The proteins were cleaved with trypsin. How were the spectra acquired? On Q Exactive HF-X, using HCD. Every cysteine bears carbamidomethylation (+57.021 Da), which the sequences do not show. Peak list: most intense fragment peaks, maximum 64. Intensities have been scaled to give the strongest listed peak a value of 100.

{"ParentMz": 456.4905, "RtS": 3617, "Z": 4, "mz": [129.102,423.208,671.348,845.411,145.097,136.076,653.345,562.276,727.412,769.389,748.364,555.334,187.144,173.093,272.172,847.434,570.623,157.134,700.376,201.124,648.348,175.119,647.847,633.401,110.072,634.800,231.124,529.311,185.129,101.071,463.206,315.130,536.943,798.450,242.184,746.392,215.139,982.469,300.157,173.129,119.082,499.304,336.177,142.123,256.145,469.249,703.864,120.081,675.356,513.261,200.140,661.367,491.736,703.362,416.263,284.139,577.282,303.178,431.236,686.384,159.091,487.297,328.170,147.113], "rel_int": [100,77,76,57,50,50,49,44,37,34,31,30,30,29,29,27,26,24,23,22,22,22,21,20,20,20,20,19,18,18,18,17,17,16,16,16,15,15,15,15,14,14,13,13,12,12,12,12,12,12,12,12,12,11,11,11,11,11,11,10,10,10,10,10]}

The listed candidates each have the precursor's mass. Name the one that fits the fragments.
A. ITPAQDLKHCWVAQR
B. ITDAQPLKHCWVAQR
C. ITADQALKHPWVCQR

ITADQALKHPWVCQR, option C. A count of matched b and y ions gives 5 for A, 6 for B and 15 for C.

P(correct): 0.99
Assigned peaks: 101.071 is Imm-Q, 110.072 is Imm-H, 159.091 is Imm-W, 175.119 is y1, 187.144 is a2, 215.139 is b2, 303.178 is y2, 315.130 is ADQ internal, 423.208 is y6 2+, 463.206 is y3, 491.736 is y7 2+, 513.261 is y12 3+, 536.943 is y13 3+, 562.276 is y4, 570.623 is y14 3+, 647.847 is y10 2+, 648.348 is y10 2+ 13C, 703.362 is y11-NH3 2+, 703.864 is y11-NH3 2+ 13C, 748.364 is y5, 769.389 is y12 2+, 845.411 is y6, 982.469 is y7